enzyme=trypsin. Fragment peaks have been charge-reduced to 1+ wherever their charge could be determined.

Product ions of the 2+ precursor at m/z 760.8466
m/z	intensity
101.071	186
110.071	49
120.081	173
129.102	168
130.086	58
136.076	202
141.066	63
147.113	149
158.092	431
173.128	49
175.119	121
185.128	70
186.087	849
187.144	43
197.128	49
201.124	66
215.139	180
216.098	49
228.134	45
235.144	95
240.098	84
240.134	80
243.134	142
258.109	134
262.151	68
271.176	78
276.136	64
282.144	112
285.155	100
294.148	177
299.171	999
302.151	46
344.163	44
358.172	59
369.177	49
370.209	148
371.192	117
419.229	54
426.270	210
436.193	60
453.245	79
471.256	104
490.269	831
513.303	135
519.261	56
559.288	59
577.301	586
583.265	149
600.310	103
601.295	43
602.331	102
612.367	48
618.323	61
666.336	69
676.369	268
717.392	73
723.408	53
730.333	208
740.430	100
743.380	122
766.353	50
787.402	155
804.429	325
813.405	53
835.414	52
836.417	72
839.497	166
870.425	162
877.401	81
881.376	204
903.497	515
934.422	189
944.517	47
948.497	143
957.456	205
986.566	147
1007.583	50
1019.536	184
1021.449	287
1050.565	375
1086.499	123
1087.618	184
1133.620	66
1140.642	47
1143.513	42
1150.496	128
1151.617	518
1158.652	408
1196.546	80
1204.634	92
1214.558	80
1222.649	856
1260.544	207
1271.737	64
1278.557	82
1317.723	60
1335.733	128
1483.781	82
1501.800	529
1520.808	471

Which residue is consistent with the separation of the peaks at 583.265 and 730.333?
The two peaks differ by 147.068; this matches phenylalanine (F), residue mass 147.068.

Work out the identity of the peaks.
* 175.12 = y1+ +R
* 436.19 = y3+ +NM[Oxidation]
* 583.27 = y4+ +F
* 730.33 = y5+ +F
* 877.40 = y6+ +F
* 934.42 = y7+ +G
* 1021.45 = y8+ +S
* 1150.50 = y9+ +E
* 1278.56 = y10+ +Q
* 243.13 = b2+ +LE
* 371.19 = b3+ +Q
* 158.09 = y1-NH3+
* 666.34 = y5-CH4SO+
* 813.41 = y6-CH4SO+
* 870.43 = y7-CH4SO+
* 957.46 = y8-CH4SO+
* 1086.50 = y9-CH4SO+
* 1214.56 = y10-CH4SO+
* 1260.54 = y10-H2O+
* 215.14 = a2+
* 101.07 = Imm-Q
* 120.08 = Imm-F

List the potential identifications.
LEQESGFFFNM[Oxidation]R (0.99)

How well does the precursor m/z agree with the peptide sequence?
The calculated value is m/z 760.8456, and the resulting error is +1.4 ppm.